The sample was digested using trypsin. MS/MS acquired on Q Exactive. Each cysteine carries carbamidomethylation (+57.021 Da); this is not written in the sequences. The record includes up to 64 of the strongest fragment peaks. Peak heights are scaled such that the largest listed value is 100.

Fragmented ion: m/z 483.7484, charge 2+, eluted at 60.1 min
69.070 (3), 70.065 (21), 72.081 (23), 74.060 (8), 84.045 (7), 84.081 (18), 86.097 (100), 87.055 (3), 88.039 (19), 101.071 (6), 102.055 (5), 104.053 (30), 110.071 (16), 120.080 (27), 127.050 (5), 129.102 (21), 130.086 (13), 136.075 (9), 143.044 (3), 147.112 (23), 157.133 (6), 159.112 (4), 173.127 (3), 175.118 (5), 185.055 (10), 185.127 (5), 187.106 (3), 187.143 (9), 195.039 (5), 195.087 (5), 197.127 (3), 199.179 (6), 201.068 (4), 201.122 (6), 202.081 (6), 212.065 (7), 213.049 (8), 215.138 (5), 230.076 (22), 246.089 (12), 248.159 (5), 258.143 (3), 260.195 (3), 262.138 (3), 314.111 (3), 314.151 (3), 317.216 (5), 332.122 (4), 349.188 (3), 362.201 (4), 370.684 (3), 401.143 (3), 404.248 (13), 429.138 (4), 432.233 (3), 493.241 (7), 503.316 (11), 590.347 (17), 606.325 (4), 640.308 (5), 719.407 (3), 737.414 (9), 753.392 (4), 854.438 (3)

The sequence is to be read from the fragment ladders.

Precursor m/z 483.7484, charge 2+, neutral mass 965.482 Da.

y series, C-terminal end first, starting from the mass of water plus a proton (19.018):
y1 147.112: +128.094 = K
y2 260.195: +113.083 = L/I
y3 317.216: +57.021 = G
y4 404.248: +87.032 = S
y5 503.316: +99.068 = V
y6 590.347: +87.031 = S
y7 737.414: +147.067 = F
Step from the last y ion to MH+: 229.08 = a gap that fits D + N (order open)

Sequence with mass gaps: <gap 229.08>FSVSGLK. L = Leu or Ile.

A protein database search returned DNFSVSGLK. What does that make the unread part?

DN weighs 229.070, for the gap of 229.08.
The peptide's calculated mass is 965.482 Da.

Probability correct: 0.99
Matched peaks:
86.097 Imm-L/I
120.080 Imm-F
147.112 y1
72.081 Imm-V
230.076 b2
129.102 y1-H2O
88.039 a1
84.081 Imm-K-NH3
590.347 y6
404.248 y4
130.086 y1-NH3
503.316 y5
737.414 y7
213.049 b2-NH3
212.065 b2-H2O
202.081 a2
317.216 y3
159.112 internal SV-CO
719.407 y7-H2O
87.055 Imm-N
187.106 internal SV
260.195 y2
258.143 internal SGL